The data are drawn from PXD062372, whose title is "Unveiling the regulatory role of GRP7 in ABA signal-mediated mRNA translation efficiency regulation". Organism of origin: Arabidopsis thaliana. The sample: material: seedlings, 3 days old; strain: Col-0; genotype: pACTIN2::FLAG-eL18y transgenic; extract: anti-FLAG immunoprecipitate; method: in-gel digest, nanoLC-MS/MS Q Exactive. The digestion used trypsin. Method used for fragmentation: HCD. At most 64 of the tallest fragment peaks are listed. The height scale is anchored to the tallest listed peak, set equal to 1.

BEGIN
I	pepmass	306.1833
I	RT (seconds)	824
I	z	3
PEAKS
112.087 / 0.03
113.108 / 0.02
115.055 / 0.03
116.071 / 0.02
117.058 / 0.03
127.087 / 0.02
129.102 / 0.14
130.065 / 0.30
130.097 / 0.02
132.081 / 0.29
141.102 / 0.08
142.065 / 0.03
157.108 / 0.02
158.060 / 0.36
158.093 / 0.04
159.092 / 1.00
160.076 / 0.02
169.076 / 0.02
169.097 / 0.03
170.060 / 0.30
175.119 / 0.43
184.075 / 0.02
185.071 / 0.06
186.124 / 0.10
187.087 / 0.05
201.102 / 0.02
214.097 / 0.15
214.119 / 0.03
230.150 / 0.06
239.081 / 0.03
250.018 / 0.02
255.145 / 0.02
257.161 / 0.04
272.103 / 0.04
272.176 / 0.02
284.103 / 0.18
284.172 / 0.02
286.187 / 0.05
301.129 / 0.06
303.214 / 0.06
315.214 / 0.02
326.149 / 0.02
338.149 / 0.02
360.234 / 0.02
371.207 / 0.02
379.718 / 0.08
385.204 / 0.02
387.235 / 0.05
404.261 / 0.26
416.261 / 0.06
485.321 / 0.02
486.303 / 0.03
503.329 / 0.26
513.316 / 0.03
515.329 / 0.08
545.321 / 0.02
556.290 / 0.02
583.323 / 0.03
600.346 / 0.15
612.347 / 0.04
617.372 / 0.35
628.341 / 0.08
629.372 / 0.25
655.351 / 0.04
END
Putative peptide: IWNVTKR
Certainty: 0.99
Modifications: none
Calculated monoisotopic mass: 915.5290 Da
Precursor mass error: -1.1 ppm
Share of listed intensity explained: 48%
Cleavages seen: 5 of 6
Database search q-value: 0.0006
Neutral mass: 915.528 Da
Order taken from the database: I1-W2
Assignments: {"y1+": 175.12, "y2+": 303.21, "y3+": 404.26, "y4+": 503.33, "y5+": 617.37, "y1-H2O+": 157.11, "y1-NH3+": 158.09, "y2-NH3+": 286.19, "y3-NH3+": 387.24, "y4-H2O+": 485.32, "y4-NH3+": 486.30, "y5-NH3+": 600.35, "a2+": 272.18, "NV-CO internal": 186.12, "NV internal": 214.12, "TK internal": 230.15, "WN internal": 301.13, "Imm-R-NH3": 112.09, "Imm-W": 159.09}